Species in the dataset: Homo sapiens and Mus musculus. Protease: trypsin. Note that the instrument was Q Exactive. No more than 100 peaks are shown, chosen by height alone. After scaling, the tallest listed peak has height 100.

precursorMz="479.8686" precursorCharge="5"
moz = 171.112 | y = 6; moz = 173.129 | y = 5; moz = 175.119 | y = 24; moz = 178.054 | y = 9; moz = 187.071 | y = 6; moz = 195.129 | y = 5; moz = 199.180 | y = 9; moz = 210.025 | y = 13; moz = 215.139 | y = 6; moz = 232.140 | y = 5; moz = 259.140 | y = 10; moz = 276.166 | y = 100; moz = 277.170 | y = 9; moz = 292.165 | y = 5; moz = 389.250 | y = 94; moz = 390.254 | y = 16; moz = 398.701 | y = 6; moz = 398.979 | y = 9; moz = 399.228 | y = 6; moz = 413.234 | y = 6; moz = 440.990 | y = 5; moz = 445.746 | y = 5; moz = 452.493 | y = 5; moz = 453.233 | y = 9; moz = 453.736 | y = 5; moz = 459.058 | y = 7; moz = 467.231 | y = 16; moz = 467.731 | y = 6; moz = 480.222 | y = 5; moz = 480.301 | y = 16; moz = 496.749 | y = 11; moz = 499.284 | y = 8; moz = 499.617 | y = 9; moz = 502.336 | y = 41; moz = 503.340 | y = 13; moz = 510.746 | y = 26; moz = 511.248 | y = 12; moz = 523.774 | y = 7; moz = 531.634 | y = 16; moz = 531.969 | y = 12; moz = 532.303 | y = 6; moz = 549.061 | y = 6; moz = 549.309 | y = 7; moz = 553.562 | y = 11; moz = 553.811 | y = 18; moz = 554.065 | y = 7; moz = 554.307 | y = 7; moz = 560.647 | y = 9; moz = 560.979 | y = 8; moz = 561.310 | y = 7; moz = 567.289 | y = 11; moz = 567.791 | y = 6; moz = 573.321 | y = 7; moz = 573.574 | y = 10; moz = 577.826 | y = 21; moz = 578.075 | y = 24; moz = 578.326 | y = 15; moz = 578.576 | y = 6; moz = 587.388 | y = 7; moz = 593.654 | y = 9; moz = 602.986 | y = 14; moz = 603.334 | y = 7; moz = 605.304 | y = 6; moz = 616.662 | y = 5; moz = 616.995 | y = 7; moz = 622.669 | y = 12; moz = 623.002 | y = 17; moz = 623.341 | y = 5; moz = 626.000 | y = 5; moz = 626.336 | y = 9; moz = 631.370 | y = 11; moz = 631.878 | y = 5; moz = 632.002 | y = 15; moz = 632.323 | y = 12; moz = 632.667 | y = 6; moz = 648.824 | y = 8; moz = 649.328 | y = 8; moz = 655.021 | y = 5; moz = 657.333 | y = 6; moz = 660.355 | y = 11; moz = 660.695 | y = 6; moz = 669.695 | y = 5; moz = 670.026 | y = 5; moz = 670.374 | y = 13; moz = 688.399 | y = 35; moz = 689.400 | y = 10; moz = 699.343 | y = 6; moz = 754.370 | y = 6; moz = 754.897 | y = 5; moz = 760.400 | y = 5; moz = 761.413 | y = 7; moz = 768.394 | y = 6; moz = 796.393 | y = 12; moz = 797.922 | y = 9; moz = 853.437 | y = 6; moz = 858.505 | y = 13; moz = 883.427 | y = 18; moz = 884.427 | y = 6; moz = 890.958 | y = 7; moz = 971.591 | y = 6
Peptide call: SPARDQLDHIYKIGIGELITR (confident)
Modified residues: none; Molecular formula: C106H175N31O32; Backbone bonds with an ion: 13 of 20; Order not fixed by the main ion series: S1-L7, G16-E17
Fragment annotation:
171.112  internal IG
175.119  y1
187.071  internal GE
195.129  y3(2+)
215.139  internal IT
259.140  y2-17
276.166  y2
277.170  y2 iso1
292.165  internal YK
389.250  y3
390.254  y3 iso1
502.336  y4
503.340  y4 iso1
510.746  b9(2+)
511.248  b9(2+) iso1
567.289  b10(2+)
567.791  b10(2+) iso1
632.002  b17(3+)
648.824  b11(2+)
649.328  b11(2+) iso1
688.399  y6
689.400  y6 iso1
760.400  b13-18(2+)
768.394  b7
797.922  b14(2+)
858.505  y8
883.427  b8
884.427  b8 iso1
971.591  y9